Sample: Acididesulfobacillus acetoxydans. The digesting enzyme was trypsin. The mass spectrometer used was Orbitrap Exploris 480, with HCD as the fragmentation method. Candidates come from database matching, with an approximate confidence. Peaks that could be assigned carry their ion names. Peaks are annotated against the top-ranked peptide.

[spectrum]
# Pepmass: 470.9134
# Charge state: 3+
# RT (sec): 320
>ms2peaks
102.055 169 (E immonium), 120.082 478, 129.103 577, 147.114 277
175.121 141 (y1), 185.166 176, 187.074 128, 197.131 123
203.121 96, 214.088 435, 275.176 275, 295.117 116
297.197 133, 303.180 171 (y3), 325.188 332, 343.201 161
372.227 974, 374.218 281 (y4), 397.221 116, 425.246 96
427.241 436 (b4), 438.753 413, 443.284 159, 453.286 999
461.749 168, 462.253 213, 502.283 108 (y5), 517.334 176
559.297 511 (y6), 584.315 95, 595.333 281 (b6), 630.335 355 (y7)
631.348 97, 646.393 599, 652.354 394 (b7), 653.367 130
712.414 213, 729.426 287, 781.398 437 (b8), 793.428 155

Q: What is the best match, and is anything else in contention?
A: RAQAPAGEAGQAAGR
Probability correct: 0.99
Lower-ranked matches: -

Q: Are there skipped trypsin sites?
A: The chain stayed uncut after R1, which makes 1.

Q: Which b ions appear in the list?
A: b4, b6, b7 and b8.